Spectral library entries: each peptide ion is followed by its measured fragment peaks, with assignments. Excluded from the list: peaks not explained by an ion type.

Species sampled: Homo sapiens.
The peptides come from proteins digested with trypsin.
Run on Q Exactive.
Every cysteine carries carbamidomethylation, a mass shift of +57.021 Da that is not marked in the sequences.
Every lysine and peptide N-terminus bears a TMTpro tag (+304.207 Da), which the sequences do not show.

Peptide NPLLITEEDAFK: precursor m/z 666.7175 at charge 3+
360.14|9 "internal-TEE"
374.12|2 "internal-EED"
419.26|36 "b1"
451.32|71 "y1"
475.17|15 "internal-TEED"
516.31|3 "b2"
598.39|69 "y2"
601.40|4 "a3"
629.39|52 "b3"
669.42|25 "y3"
714.48|4 "a4"
742.48|100 "b4"
784.45|21 "y4"
855.56|64 "b5"
895.48|5 "y5-H2O"
913.49|17 "y5"
956.61|9 "b6"
Reliability: 0.99

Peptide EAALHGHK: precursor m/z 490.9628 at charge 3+
305.22|24 "tag ion"
434.26|24 "b1"
451.32|100 "y1"
505.29|15 "b2"
576.33|64 "b3"
588.38|36 "y2"
645.40|55 "y3"
661.42|14 "a4"
689.42|74 "b4"
782.46|21 "y4"
826.47|21 "b5"
883.50|21 "b6"
Reliability: 0.99